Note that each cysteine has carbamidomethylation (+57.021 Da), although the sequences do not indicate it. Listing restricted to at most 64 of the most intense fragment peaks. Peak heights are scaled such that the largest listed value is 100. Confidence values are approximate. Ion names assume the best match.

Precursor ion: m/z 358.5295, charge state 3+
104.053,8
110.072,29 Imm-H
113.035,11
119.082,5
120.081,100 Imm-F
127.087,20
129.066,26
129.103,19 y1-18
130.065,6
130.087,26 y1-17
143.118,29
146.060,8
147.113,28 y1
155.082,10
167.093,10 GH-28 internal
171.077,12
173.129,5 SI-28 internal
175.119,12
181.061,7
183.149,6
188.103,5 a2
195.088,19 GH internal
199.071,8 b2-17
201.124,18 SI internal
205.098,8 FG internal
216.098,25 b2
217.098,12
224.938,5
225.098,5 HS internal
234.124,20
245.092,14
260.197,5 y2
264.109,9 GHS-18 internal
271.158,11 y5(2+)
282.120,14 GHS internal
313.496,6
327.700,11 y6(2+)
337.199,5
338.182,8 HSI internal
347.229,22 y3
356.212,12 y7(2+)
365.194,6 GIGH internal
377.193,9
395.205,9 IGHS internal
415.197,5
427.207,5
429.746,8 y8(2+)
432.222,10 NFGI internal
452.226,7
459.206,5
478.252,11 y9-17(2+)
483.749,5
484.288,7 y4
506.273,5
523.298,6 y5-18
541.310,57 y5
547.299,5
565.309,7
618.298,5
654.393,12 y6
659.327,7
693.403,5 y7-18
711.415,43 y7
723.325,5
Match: TNFGIGHSIK - confident
Molecular formula: C48H76N14O14 | Calculated monoisotopic mass: 1072.5665 Da | Precursor error: +0.1 ppm | Bond coverage: 8 of 9 | Order not shown by the fragments: T1-N2

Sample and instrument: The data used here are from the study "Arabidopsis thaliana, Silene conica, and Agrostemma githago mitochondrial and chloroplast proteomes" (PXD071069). Digestion enzyme: trypsin. Mass spectrometer Q Exactive HF, fragmentation HCD.